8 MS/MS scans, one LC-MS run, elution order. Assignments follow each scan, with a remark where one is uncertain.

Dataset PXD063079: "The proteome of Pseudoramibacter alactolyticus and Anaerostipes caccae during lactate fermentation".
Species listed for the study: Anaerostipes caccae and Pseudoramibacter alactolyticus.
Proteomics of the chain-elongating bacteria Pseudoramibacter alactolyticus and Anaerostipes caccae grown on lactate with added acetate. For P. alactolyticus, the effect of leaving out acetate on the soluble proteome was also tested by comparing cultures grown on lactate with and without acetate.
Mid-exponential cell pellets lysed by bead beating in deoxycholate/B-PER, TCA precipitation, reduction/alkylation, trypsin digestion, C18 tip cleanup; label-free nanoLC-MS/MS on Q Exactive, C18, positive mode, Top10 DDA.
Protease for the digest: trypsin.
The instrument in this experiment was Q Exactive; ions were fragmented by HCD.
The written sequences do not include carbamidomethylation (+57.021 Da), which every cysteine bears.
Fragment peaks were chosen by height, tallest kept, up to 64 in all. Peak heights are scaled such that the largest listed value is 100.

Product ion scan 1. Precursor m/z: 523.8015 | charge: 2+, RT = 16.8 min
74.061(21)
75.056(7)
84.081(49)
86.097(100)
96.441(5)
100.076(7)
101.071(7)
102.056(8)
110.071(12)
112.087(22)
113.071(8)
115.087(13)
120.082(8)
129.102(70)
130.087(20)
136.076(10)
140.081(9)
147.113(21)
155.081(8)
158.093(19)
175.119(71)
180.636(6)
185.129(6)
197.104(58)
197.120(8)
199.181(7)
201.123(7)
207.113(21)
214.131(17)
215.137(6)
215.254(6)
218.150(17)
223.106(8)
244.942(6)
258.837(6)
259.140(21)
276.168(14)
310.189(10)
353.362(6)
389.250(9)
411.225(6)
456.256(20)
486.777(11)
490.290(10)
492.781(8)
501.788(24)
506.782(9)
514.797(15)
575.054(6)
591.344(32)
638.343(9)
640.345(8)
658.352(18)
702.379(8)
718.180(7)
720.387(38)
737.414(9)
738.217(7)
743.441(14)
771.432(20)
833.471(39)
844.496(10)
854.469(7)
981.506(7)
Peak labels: 175.12 y1 | 276.17 y2 | 389.25 y3 | 591.34 y5 | 720.39 y6 | 833.47 y7 | 214.13 b2 | 456.26 b4 | 658.35 b6 | 771.43 b7 | 158.09 y1-17 | 259.14 y2-17 | 702.38 y6-18 | 486.78 y8-17(2+) | 197.10 b2-17 | 310.19 b3-17 | 640.35 b6-18 | 854.47 b8-18 | 743.44 a7 | 514.80 p-18(2+) | 215.14 int. TL | 74.06 T immonium | 86.10 L/I immonium | 102.06 E immonium | 112.09 R-17 immonium
First choice: GRIETTLTR
Certainty: 0.99
Molecular formula: C43H79N15O15; Calculated monoisotopic mass: 1045.5880 Da

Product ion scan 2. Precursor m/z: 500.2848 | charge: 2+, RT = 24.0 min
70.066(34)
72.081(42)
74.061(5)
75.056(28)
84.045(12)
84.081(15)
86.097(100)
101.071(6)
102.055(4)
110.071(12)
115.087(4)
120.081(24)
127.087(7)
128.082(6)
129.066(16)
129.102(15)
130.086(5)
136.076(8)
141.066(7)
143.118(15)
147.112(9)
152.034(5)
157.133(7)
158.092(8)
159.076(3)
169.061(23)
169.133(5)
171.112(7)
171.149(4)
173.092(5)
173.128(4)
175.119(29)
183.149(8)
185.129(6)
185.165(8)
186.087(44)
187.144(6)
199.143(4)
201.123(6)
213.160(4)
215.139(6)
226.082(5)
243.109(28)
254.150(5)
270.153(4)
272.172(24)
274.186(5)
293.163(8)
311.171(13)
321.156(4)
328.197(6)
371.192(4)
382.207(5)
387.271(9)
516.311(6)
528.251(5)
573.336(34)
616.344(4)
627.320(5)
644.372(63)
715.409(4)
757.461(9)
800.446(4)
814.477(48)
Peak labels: 175.12 y1 | 274.19 y2 | 387.27 y3 | 516.31 y4 | 573.34 y5 | 644.37 y6 | 757.46 y7 | 814.48 y8 | 186.09 b2 | 243.11 b3 | 169.06 b2-17 | 226.08 b3-17 | 158.09 a2 | 129.07 int. AG | 143.12 int. GI-28 | 157.13 int. IA-28 | 171.11 int. GI | 185.13 int. IA | 185.17 int. LV-28 | 213.16 int. LV | 371.19 int. IAGE | 72.08 V immonium | 84.05 E-18 immonium | 86.10 L/I immonium | 101.07 Q immonium | 102.06 E immonium
First choice: GQGIAGELVR
Certainty: 0.99
Molecular formula: C42H74N14O14; Calculated monoisotopic mass: 998.5509 Da

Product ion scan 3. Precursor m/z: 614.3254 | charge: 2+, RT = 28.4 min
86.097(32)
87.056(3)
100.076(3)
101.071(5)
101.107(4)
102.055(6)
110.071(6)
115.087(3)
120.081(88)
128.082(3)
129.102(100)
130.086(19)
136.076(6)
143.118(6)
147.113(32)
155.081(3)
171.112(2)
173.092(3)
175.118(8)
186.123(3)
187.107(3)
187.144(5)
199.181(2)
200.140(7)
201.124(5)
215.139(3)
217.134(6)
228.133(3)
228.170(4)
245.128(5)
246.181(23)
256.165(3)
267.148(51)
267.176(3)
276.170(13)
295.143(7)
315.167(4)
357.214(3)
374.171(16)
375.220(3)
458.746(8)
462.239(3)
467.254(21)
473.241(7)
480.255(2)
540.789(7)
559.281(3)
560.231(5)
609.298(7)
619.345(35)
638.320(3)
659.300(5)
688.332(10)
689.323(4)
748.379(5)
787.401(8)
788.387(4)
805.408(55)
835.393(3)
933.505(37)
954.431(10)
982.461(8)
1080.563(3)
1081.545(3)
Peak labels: 147.11 y1 | 246.18 y2 | 375.22 y3 | 619.35 y5 | 748.38 y6 | 805.41 y7 | 933.51 y8 | 467.25 y8(2+) | 1080.56 y9 | 540.79 y9(2+) | 295.14 b2 | 480.26 b4 | 609.30 b5 | 982.46 b8 | 1081.55 b9 | 129.10 y1-18 | 130.09 y1-17 | 228.17 y2-18 | 357.21 y3-18 | 787.40 y7-18 | 788.39 y7-17 | 458.75 y8-17(2+) | 688.33 b6-18 | 689.32 b6-17 | 267.15 a2 | 186.12 int. KG | 217.13 int. PF-28 | 245.13 int. PF | 276.17 int. FK | 315.17 int. KGE | 374.17 int. EPF | 473.24 int. PFEV | 101.11 K immonium | 102.06 E immonium | 120.08 F immonium
First choice: FFKGEPFEVK
Certainty: 0.99
Molecular formula: C61H86N12O15; Calculated monoisotopic mass: 1226.6336 Da

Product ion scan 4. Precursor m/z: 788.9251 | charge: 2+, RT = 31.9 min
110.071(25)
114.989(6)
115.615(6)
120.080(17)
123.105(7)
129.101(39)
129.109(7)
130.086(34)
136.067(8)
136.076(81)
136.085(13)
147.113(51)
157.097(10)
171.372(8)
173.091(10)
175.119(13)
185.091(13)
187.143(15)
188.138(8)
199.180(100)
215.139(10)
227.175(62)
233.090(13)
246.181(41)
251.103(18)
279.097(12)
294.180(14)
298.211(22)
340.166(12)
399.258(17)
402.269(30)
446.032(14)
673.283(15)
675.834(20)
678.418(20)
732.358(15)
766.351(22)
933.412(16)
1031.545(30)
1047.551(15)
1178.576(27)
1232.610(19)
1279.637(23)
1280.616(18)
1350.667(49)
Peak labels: 147.11 y1 | 246.18 y2 | 402.27 y4 | 678.42 y6 | 1031.55 y9 | 1178.58 y10 | 1279.64 y11 | 1350.67 y12 | 675.83 y12(2+) | 227.18 b2 | 298.21 b3 | 399.26 b4 | 1232.61 b11 | 129.10 y1-18 | 130.09 y1-17 | 199.18 a2 | 157.10 int. GV | 173.09 int. AT | 110.07 H immonium | 136.08 Y immonium
First choice: IIATM[Oxidation]SEHYIGVVK
Certainty: 0.99
Molecular formula: C71H117N17O21S; Calculated monoisotopic mass: 1575.8331 Da

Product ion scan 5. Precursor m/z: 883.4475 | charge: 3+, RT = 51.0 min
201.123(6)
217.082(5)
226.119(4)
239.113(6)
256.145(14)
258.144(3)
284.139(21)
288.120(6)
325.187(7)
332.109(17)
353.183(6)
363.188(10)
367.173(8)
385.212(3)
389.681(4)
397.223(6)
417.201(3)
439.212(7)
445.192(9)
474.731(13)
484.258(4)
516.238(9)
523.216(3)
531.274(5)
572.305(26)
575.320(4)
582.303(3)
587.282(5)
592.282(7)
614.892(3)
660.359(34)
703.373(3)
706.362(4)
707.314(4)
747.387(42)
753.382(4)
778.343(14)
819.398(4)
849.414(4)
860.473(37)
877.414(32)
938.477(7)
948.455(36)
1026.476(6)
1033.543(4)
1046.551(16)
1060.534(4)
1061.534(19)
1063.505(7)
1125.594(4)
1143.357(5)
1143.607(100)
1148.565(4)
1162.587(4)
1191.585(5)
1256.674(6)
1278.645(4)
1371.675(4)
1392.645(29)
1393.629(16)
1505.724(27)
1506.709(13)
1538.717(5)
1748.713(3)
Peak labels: 363.19 y3 | 660.36 y6 | 747.39 y7 | 860.47 y8 | 1046.55 y9 | 1143.61 y10 | 572.31 y10(2+) | 1256.67 y11 | 239.11 b2 | 367.17 b3 | 592.28 b5 | 707.31 b6 | 778.34 b7 | 389.68 b7(2+) | 877.41 b8 | 439.21 b8(2+) | 948.46 b9 | 474.73 b9(2+) | 1061.53 b10 | 531.27 b10(2+) | 1148.57 b11 | 1392.65 b13 | 1505.72 b14 | 258.14 y2-18 | 1125.59 y10-18 | 1033.54 a10 | 201.12 int. LS | 217.08 int. SE | 226.12 int. QP | 256.15 int. PW-28 | 284.14 int. PW | 332.11 int. SED | 397.22 int. IPW | 417.20 int. SISE | 445.19 int. LSED | 484.26 int. PWIS
First choice: THQPQDAVALSEDIPWISPSISEK
Certainty: 0.99
Molecular formula: C117H182N30O40; Calculated monoisotopic mass: 2647.3130 Da

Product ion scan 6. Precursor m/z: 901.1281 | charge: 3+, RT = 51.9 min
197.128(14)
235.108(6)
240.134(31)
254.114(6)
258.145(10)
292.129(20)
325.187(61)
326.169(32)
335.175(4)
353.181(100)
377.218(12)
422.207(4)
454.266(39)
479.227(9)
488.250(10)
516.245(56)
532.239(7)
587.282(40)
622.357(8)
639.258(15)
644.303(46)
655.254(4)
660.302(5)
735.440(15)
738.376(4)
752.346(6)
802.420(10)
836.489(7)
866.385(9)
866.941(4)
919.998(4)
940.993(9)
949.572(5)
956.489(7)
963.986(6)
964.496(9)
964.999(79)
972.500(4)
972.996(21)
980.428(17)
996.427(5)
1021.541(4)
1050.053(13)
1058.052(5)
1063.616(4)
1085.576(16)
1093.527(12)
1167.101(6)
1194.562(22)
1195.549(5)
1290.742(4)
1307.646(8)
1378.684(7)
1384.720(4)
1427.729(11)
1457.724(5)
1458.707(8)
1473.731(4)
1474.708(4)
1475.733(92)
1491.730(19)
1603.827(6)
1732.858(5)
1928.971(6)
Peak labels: 335.18 y3 | 422.21 y4 | 479.23 y5 | 639.26 y6 | 752.35 y7 | 866.39 y8 | 980.43 y9 | 1194.56 y11 | 1307.65 y12 | 1378.68 y13 | 1475.73 y14 | 738.38 y14(2+) | 1603.83 y15 | 802.42 y15(2+) | 1732.86 y16 | 866.94 y16(2+) | 973.00 y18(2+) | 1058.05 y20(2+) | 254.11 b3 | 353.18 b4 | 516.25 b5 | 587.28 b6 | 644.30 b7 | 1457.72 y14-18 | 1458.71 y14-17 | 963.99 y18-18(2+) | 325.19 a4 | 488.25 a5 | 235.11 int. YA | 240.13 int. EK-18 | 258.15 int. EK | 292.13 int. YAG | 454.27 int. VEKP | 964.50 y18-18(2+) M+1
First choice: [Gln->pyro-Glu]-QAAVYAGIP[Oxidation]VEKPALTLNNLCGSGMK
Certainty: 0.99
Molecular formula: C118H193N31O37S2; Calculated monoisotopic mass: 2700.3615 Da

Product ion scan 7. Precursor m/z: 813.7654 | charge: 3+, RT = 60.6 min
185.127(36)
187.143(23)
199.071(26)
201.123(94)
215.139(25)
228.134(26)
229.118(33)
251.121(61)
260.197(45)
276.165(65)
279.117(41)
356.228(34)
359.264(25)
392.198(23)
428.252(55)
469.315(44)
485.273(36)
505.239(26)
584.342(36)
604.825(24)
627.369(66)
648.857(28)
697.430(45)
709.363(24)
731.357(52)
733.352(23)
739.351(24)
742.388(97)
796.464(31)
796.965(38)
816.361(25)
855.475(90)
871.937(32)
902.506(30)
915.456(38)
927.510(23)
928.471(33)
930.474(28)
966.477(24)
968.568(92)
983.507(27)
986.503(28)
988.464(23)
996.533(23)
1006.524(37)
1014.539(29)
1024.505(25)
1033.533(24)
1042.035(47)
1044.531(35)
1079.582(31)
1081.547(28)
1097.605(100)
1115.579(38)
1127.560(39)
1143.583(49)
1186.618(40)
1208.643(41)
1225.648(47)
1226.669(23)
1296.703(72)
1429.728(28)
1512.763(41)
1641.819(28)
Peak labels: 260.20 y2 | 359.26 y3 | 627.37 y5 | 742.39 y6 | 855.48 y7 | 968.57 y8 | 1097.61 y9 | 1225.65 y10 | 1296.70 y11 | 648.86 y11(2+) | 1512.76 y13 | 1641.82 y14 | 871.94 y15(2+) | 928.47 y16(2+) | 1006.52 y18(2+) | 1042.04 y19(2+) | 229.12 b2 | 428.25 b4 | 485.27 b5 | 584.34 b6 | 697.43 b7 | 927.51 b9 | 1014.54 b10 | 1143.58 b11 | 1079.58 y9-18 | 1208.64 y10-17 | 604.83 y10-17(2+) | 1033.53 y19-17(2+) | 996.53 b10-18 | 966.48 b18-18(2+) | 1081.55 b20-18(2+) | 201.12 a2 | 187.14 int. LT-28 | 215.14 int. LT | 228.13 int. AGV | 356.23 int. KAGV
First choice: DIKAGVLTESEAQELIDHMVLK
Certainty: 0.99
Molecular formula: C106H179N27O36S; Calculated monoisotopic mass: 2438.2727 Da

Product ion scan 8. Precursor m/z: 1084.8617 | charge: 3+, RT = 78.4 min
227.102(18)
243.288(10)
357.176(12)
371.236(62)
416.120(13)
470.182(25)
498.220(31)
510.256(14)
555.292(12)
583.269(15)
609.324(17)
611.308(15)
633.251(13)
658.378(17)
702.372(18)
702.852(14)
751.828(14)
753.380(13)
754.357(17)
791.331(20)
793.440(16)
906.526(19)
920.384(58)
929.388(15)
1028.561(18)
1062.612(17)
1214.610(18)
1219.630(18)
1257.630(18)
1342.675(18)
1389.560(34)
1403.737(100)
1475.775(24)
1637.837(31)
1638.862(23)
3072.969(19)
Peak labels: 510.26 y4 | 609.32 y5 | 793.44 y7 | 906.53 y8 | 1062.61 y10 | 1403.74 y13 | 702.37 y13(2+) | 1637.84 y15 | 791.33 b8 | 920.38 b9 | 1389.56 b13 | 227.10 int. EP | 357.18 int. ENI | 498.22 int. PEDGV | 583.27 int. PEENI
First choice: IMGDGAM[Oxidation]VEPEENILYAPEDGVIALVFDTK
Certainty: 0.50
Not ruled out: IM[Oxidation]GDGAMVEPEENILYAPEDGVIALVFDTK 0.35
The fragments leave the site open.